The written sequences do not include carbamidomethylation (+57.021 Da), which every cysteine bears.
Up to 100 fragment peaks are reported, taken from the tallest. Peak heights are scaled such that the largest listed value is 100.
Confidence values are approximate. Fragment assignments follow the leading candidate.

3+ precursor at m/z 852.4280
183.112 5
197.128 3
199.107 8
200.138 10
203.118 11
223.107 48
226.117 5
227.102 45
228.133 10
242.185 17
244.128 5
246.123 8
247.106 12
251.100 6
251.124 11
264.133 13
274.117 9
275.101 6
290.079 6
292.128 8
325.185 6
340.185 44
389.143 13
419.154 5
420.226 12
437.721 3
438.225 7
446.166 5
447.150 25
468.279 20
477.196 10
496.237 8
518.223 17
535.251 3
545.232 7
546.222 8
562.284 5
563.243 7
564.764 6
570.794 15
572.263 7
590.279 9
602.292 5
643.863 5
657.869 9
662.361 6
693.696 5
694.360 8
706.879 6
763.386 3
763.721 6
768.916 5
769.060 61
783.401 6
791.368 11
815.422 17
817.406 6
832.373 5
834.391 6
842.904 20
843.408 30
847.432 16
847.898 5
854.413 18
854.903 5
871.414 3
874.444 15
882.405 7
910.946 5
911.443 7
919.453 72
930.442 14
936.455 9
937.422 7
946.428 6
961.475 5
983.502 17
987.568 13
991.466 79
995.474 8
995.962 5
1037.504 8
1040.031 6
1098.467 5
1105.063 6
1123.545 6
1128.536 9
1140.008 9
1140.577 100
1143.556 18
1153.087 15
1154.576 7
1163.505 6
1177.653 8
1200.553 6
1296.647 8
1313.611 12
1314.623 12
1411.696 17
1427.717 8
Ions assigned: y(3) +CIK at 420.226, y(8) at 991.466, y(8)^2 at 496.237, y(9) +H at 1128.536, y(9)^2 at 564.764, y(11) +NA at 1313.611, y(16)^2 at 919.453, y(17)^2 +K at 983.502, y(18)^2 +L at 1040.031, y(20)^2 +PE at 1153.087, y(20)^3 at 769.060, b(2) +SY at 251.100, b(4) +PE at 477.196, b(5) +L at 590.279, b(7) +KP at 815.422, y(2)-18 at 242.185, y(16)-17^2 at 910.946, b(5)-18 at 572.263, a(2) at 223.107, a(5) at 562.284, internal PVQ at 325.185, internal PEL at 340.185, internal PELK at 468.279, y(16)-17^2 13C at 911.443, y(11) 13C at 1314.623
Leading candidate: SYPELKPVQSINAHPSNCICIK - very likely, 90%
Formula: C111H179N31O34S2
Monoisotopic mass: 2554.2672 Da
Bonds covered: 9 of 21
Protein's organism: Homo sapiens
Precursor neutral mass: 2554.262 Da

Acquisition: Species: Homo sapiens. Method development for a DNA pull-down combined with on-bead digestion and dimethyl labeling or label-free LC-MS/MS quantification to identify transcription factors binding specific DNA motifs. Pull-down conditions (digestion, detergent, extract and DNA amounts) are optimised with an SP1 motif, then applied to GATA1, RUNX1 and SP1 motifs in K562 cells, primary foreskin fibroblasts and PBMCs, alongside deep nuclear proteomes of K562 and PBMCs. Experimental condition: strain: K562; treatment: none (nuclear proteome); extract: nuclear extract, FASP digest; method: label-free, UPS2 spike-in. The method of fragmentation was HCD.